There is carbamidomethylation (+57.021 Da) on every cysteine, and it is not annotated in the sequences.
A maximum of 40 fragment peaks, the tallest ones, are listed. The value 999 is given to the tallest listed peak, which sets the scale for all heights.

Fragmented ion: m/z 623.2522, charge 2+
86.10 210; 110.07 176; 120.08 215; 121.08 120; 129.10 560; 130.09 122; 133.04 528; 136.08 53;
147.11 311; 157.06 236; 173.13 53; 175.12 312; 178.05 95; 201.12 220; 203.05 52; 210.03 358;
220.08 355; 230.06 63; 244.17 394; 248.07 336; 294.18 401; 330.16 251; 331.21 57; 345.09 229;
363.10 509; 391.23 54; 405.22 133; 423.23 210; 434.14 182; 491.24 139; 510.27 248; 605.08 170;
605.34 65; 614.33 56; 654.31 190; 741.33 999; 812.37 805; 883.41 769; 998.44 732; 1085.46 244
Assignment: CSDAASYCGVR
Posterior probability: 99%
Chemical formula: C48H76N16O19S2; Theoretical neutral mass: 1244.4914 Da; Precursor mass error: -1.3 ppm; Explained intensity: 58%; Bond coverage: 9 of 10; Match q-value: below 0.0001; Organism: Drosophila melanogaster; Precursor neutral mass: 1244.490 Da; Order not shown by the fragments: G9-V10
Annotated peaks: {"y1": 175.12, "y3": 331.21, "y4": 491.24, "y5": 654.31, "y6": 741.33, "y7": 812.37, "y8": 883.41, "y9": 998.44, "y10": 1085.46, "b2": 248.07, "b3": 363.10, "b4": 434.14, "b2-H2O": 230.06, "b3-H2O": 345.09, "a1": 133.04, "a2": 220.08, "imm Y": 136.08}

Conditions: Sample organism: Drosophila melanogaster. Co-immunoprecipitation mass spectrometry was used to find endogenous interactors of the Drosophila adiponectin receptor (AdipoR). Myc-tagged AdipoR was pulled down with anti-Myc beads from larvae that express it ubiquitously. Wild-type larvae and larvae expressing an unrelated Myc-tagged seven-pass membrane protein (Smo-myc) served as negative controls, and co-expression with human adiponectin served as a positive control, each in triplicate. Protease used: trypsin. The data come from Q Exactive.